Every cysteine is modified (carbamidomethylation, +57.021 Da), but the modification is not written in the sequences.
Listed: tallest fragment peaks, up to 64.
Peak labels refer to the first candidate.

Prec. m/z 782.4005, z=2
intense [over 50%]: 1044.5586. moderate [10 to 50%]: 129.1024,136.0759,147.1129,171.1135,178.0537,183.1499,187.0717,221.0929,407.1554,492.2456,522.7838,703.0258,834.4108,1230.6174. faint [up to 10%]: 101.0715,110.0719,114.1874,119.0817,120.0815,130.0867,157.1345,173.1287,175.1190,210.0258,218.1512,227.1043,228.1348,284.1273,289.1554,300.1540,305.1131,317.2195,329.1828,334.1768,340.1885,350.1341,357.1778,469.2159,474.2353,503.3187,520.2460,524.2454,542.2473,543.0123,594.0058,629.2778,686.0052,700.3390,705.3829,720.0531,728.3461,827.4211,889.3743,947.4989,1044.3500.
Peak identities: 147.1129 y1 +K, 218.1512 y2 +A, 317.2195 y3 +V, 503.3187 y5 +SV, 705.3829 y7 +SD, 834.4108 y8 +E, 947.4989 y9 +L, 1044.5586 y10 +P, 522.7838 y10 2+, 1230.6174 y12 +GE, 221.0929 b2 +YG, 334.1768 b3 +I, 520.2460 b5 +GE, 129.1024 y1-H2O, 130.0867 y1-NH3, 492.2456 a5, 171.1135 GI internal, 187.0717 GE internal, 227.1043 EP internal, 228.1348 GIG internal, 284.1273 GEP internal, 300.1540 IGE internal, 340.1885 EPL internal, 357.1778 GIGE internal, 542.2473 PLESD internal, 629.2778 PLESDS internal, 136.0759 immonium Y
Top candidate: YGIGEPLESDSVVAK [near certain]
Elemental formula: C69H110N16O25 | Monoisotopic mass: 1562.7828 Da | Mass error: +2.3 ppm | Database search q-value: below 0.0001 | Protein match: Titin (TTN, Q8WZ42) | Location: 27973-27987 | Organism: Homo sapiens | Precursor neutral mass: 1562.786 Da

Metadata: The study covers Homo sapiens and Mus musculus. Recorded for this sample: material: iPSC-derived cardiomyocytes; time: day 39 of differentiation; extract: mitochondria-enriched protein extract. The digestion used trypsin. Measurements were performed with Q Exactive as the instrument.